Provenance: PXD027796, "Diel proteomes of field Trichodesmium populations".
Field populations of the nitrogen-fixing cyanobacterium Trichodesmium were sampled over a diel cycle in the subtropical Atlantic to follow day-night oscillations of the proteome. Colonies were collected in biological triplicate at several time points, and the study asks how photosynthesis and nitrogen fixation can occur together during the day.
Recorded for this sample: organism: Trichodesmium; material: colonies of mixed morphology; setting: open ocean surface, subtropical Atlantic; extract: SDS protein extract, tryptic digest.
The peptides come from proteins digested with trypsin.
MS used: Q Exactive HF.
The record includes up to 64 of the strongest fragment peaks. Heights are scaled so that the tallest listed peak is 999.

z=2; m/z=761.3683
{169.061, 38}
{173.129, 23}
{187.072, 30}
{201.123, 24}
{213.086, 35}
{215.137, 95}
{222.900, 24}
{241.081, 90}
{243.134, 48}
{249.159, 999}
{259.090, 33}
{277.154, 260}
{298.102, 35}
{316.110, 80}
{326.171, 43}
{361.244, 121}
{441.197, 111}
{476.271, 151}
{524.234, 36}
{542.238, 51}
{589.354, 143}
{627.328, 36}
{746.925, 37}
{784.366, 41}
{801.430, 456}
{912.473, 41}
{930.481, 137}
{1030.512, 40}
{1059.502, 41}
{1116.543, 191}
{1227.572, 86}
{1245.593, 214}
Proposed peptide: YLEGEEPDLDTLK
Confidence: 60%
Not ruled out: YLEGEEPDIDTLK (40%)
Peaks accounted for (first sequence):
- internal-EG-H2O, 169.061
- internal-EG, 187.072
- internal-PD, 213.086
- internal-TL, 215.137
- internal-EE-H2O, 241.081
- internal-LE, 243.134
- a2, 249.159
- internal-EE, 259.090
- b2, 277.154
- internal-PDL, 326.171
- y3, 361.244
- internal-PDLD, 441.197
- y4, 476.271
- y5, 589.354
- y7, 801.430
- y8-H2O, 912.473
- y8, 930.481
- y9, 1059.502
- y10, 1116.543
- y11-H2O, 1227.572
- y11, 1245.593